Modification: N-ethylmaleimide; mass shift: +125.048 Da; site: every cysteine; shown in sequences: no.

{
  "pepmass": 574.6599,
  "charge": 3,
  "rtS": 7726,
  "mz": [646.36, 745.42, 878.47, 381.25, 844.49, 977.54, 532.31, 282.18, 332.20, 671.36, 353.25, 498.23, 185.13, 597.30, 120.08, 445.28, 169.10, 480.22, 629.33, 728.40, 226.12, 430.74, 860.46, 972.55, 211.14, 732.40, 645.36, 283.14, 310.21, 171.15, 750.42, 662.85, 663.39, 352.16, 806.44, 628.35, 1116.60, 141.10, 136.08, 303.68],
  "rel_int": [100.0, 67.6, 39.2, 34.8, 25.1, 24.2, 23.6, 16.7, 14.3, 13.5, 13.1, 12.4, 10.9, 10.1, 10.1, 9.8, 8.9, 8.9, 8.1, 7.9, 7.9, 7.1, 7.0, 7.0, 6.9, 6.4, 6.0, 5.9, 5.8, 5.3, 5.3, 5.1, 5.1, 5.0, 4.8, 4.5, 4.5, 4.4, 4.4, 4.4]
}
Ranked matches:
#1 APLVPQGSQVVNSLFR[Label:13C(6)15N(4)] (confidence 0.98)
PTMs: a heavy SILAC label on R16 | Chemical formula: C71[13C]6H126N18[15N]4O22 | Mass error: +4.6 ppm | Cleavages seen: 12 of 15 | Protein match: Inositol-3-phosphate synthase (Inos, O97477) | Protein positions: 472-487 | Precursor neutral mass: 1720.958 Da | Order not shown by the fragments: A1-P2, P5-Q6, G7-S8
Fragment assignments: 120.08 Imm-F, 141.10 a2, 169.10 b2, 185.13 y1, 211.14 internal PL, 226.12 internal PQ, 282.18 b3, 283.14 internal PQG, 310.21 internal PLV, 332.20 y2, 353.25 a4, 381.25 b4, 445.28 y3, 498.23 internal PQGSQ, 532.31 y4, 597.30 internal PQGSQV, 628.35 y5-H2O, 629.33 y5-NH3, 646.36 y5, 662.85 y12-NH3^2+, 671.36 y12^2+, 728.40 y6-NH3, 732.40 b8-H2O, 745.42 y6, 750.42 b8, 844.49 y7, 860.46 b9-H2O, 878.47 b9, 972.55 y8, 977.54 b10, 1116.60 y10

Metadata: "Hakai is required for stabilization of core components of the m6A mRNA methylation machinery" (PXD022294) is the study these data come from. The sample originates from Drosophila melanogaster. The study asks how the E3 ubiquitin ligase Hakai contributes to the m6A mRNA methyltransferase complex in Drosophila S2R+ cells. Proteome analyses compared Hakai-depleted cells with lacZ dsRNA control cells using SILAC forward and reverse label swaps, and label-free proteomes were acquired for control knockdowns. Sample conditions: strain: S2R+; material: cells; silac mix: Hakai knockdown (heavy) vs lacZ control knockdown (light), forward. The protein sample was treated with trypsin for digestion. MS instrument: Q Exactive Plus | fragmentation: HCD.